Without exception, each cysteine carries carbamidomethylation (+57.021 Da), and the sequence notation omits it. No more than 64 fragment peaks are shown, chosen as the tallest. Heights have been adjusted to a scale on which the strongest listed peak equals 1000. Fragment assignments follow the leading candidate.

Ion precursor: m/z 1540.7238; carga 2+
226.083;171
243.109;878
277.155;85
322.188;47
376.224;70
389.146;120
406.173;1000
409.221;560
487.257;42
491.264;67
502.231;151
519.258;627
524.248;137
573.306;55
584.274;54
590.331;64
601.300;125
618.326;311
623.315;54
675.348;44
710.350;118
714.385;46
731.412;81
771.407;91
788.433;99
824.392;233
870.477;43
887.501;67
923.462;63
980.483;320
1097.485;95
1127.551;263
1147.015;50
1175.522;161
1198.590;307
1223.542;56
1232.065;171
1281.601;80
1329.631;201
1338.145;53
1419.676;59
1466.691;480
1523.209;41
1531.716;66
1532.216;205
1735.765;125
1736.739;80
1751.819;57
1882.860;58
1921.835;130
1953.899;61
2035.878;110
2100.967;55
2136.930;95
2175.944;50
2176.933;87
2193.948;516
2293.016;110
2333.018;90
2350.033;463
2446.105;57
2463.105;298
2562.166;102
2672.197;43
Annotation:
- y(2), 322.188
- y(3), 409.221
- y(4), 524.248
- y(5), 623.315
- y(6), 710.350
- y(7), 824.392
- y(8), 923.462
- y(9), 980.483
- y(10), 1127.551
- y(11), 1198.590
- y(12), 1329.631
- y(13), 1466.691
- y(16), 1735.765
- y(17), 1921.835
- y(18), 2035.878
- y(19), 2136.930
- y(20), 2193.948
- y(20) 2+, 1097.485
- y(21), 2293.016
- y(21) 2+, 1147.015
- y(22), 2350.033
- y(22) 2+, 1175.522
- y(23), 2463.105
- y(23) 2+, 1232.065
- y(24) 2+, 1281.601
- y(25) 2+, 1338.145
- y(26) 2+, 1419.676
- b(2), 243.109
- b(3), 406.173
- b(4), 519.258
- b(5), 618.326
- b(6), 731.412
- b(7), 788.433
- b(8), 887.501
- b(16), 1751.819
- b(17), 1882.860
- b(18), 1953.899
- b(19), 2100.967
- y(20)-H2O, 2175.944
- y(20)-NH3, 2176.933
- y(22)-NH3, 2333.018
- y(23)-NH3, 2446.105
- y(23)-NH3 2+, 1223.542
- b(2)-NH3, 226.083
- b(3)-NH3, 389.146
- b(4)-NH3, 502.231
- b(5)-NH3, 601.300
- b(6)-NH3, 714.385
- b(7)-NH3, 771.407
- b(8)-NH3, 870.477
- a(4), 491.264
- a(5), 590.331
- precursor-H2O 2+, 1531.716
- precursor-NH3 2+, 1532.216
- YL internal, 277.155
- YLV internal, 376.224
What it could be:
1. NQYLVLGVGTNWN(-nh3)GDHMAFGVNSVDSFR: medium

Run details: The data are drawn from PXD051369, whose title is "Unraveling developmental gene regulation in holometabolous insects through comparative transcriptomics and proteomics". Biological source: Bombyx mori. Sample conditions: material: whole animal; time: pupa, day 3 post-pupation; stage: pupa. The peptides come from proteins digested with trypsin. MS2 spectra: HCD, acquired on Orbitrap Exploris 480.